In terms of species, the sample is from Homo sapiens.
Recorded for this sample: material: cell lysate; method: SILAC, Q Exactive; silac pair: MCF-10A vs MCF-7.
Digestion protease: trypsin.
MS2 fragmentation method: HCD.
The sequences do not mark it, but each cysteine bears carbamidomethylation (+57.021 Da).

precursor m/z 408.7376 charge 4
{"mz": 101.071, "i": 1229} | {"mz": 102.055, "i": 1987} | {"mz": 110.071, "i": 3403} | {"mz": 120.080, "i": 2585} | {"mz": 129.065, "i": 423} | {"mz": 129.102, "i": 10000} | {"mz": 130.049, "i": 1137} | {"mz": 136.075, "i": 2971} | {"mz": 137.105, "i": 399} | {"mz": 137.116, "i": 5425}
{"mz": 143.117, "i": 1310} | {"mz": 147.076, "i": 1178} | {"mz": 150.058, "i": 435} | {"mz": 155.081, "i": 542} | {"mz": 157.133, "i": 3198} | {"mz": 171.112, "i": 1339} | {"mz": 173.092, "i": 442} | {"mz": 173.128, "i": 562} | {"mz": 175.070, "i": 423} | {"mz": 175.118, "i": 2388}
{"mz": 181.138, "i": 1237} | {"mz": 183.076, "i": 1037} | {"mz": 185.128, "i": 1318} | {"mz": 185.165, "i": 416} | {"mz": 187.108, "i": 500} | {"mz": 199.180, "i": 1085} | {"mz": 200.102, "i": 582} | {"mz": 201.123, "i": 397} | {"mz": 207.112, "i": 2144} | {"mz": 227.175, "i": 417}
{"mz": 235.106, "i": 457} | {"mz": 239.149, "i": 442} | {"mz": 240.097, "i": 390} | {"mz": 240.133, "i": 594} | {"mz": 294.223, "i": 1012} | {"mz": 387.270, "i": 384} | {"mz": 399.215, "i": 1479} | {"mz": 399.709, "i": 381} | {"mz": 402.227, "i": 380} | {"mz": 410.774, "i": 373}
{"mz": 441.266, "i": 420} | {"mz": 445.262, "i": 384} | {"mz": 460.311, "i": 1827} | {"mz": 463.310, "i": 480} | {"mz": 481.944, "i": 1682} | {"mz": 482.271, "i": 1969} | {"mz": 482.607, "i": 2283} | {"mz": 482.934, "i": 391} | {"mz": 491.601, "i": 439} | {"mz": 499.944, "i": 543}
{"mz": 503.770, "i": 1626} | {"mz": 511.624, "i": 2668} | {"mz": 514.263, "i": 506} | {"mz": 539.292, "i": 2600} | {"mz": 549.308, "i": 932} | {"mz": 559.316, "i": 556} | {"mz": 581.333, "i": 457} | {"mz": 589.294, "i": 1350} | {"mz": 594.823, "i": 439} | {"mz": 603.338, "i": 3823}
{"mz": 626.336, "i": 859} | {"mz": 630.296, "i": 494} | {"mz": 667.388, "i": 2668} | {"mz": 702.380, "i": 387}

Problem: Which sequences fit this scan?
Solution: VAQKKASFLRAQER [99%]

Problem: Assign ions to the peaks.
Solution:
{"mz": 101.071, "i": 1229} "Q immonium" | {"mz": 102.055, "i": 1987} "E immonium" | {"mz": 110.071, "i": 3403} "none" | {"mz": 120.080, "i": 2585} "F immonium" | {"mz": 129.065, "i": 423} "none" | {"mz": 129.102, "i": 10000} "none" | {"mz": 130.049, "i": 1137} "none" | {"mz": 136.075, "i": 2971} "none" | {"mz": 137.105, "i": 399} "none" | {"mz": 137.116, "i": 5425} "none"
{"mz": 143.117, "i": 1310} "a2" | {"mz": 147.076, "i": 1178} "none" | {"mz": 150.058, "i": 435} "none" | {"mz": 155.081, "i": 542} "none" | {"mz": 157.133, "i": 3198} "none" | {"mz": 171.112, "i": 1339} "b2" | {"mz": 173.092, "i": 442} "none" | {"mz": 173.128, "i": 562} "none" | {"mz": 175.070, "i": 423} "none" | {"mz": 175.118, "i": 2388} "y1"
{"mz": 181.138, "i": 1237} "none" | {"mz": 183.076, "i": 1037} "none" | {"mz": 185.128, "i": 1318} "none" | {"mz": 185.165, "i": 416} "none" | {"mz": 187.108, "i": 500} "none" | {"mz": 199.180, "i": 1085} "none" | {"mz": 200.102, "i": 582} "none" | {"mz": 201.123, "i": 397} "none" | {"mz": 207.112, "i": 2144} "none" | {"mz": 227.175, "i": 417} "none"
{"mz": 235.106, "i": 457} "none" | {"mz": 239.149, "i": 442} "none" | {"mz": 240.097, "i": 390} "none" | {"mz": 240.133, "i": 594} "none" | {"mz": 294.223, "i": 1012} "none" | {"mz": 387.270, "i": 384} "none" | {"mz": 399.215, "i": 1479} "none" | {"mz": 399.709, "i": 381} "none" | {"mz": 402.227, "i": 380} "none" | {"mz": 410.774, "i": 373} "none"
{"mz": 441.266, "i": 420} "none" | {"mz": 445.262, "i": 384} "y11+++" | {"mz": 460.311, "i": 1827} "none" | {"mz": 463.310, "i": 480} "none" | {"mz": 481.944, "i": 1682} "none" | {"mz": 482.271, "i": 1969} "none" | {"mz": 482.607, "i": 2283} "none" | {"mz": 482.934, "i": 391} "none" | {"mz": 491.601, "i": 439} "none" | {"mz": 499.944, "i": 543} "none"
{"mz": 503.770, "i": 1626} "y8++" | {"mz": 511.624, "i": 2668} "y13+++" | {"mz": 514.263, "i": 506} "none" | {"mz": 539.292, "i": 2600} "y9++" | {"mz": 549.308, "i": 932} "none" | {"mz": 559.316, "i": 556} "none" | {"mz": 581.333, "i": 457} "none" | {"mz": 589.294, "i": 1350} "none" | {"mz": 594.823, "i": 439} "y10-NH3++" | {"mz": 603.338, "i": 3823} "y10++"
{"mz": 626.336, "i": 859} "none" | {"mz": 630.296, "i": 494} "none" | {"mz": 667.388, "i": 2668} "y11++" | {"mz": 702.380, "i": 387} "none"

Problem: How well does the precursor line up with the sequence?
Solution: The calculated value is m/z 408.7390, and the resulting error is -3.3 ppm.

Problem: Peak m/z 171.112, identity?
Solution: The identity of the m/z 171.112 peak is b2: the first 2 residues (VA), charge 1+.

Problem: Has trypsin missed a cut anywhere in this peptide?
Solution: It contains 3, located after K4, K5 and R10.